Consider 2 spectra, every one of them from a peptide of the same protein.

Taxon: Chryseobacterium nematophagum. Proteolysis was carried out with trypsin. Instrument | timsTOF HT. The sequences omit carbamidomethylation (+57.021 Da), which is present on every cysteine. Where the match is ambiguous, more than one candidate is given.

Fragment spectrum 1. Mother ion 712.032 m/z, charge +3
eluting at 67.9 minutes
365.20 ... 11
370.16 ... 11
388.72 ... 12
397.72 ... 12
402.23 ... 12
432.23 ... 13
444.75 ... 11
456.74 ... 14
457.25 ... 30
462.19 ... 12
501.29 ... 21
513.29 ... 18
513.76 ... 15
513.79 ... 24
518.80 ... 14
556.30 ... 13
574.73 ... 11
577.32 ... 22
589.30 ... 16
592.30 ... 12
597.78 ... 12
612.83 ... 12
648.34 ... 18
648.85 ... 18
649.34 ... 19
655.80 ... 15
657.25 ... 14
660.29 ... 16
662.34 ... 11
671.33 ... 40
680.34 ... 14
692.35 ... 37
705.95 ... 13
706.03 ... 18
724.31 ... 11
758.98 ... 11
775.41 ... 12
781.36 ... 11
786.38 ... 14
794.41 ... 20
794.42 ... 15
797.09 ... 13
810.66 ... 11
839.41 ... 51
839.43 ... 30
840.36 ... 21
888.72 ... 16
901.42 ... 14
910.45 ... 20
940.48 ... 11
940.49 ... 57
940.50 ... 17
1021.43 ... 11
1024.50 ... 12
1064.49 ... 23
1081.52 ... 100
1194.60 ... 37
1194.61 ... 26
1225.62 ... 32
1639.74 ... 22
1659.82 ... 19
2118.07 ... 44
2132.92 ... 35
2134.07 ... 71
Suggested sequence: HKPESTLFLGNAFDTEISK
Estimated probability: 99%
Explained peaks: 577.32 y5; 692.35 y6; 839.41 y7; 910.45 y8; 1024.50 y9; 1081.52 y10; 1194.60 y11; 671.33 y12²⁺; 680.34 b6; 940.49 b8; 612.83 b11²⁺; 648.34 b12²⁺; 1064.49 y10-NH3; 589.30 y11-NH3²⁺; 662.34 b6-H2O; 775.41 b7-H2O; 706.03 parent-H2O³⁺; 2134.07 parent

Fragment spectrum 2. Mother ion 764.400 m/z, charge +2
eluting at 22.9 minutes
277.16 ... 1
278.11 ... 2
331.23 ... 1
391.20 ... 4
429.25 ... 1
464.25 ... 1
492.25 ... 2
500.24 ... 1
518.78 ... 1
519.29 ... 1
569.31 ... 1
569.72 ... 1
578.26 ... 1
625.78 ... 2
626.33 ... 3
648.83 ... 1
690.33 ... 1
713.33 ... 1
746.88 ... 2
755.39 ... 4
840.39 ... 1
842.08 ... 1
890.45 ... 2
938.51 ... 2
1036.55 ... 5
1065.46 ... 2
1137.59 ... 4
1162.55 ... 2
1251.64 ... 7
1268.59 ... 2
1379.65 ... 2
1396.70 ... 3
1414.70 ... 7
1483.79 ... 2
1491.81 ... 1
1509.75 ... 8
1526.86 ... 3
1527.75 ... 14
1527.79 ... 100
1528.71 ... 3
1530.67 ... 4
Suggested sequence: IYNTPNHANATAIK
Estimated probability: 99%
Explained peaks: 331.23 y3; 1036.55 y10; 518.78 y10²⁺; 1137.59 y11; 569.31 y11²⁺; 1251.64 y12; 626.33 y12²⁺; 1414.70 y13; 277.16 b2; 391.20 b3; 492.25 b4; 840.39 b7; 1268.59 b12; 1396.70 y13-H2O; 464.25 a4; 755.39 parent-H2O²⁺; 1527.79 parent; 519.29 y10²⁺ M+1

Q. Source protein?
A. GEVED domain-containing protein (D1632_15945, A0A3M7LAN5).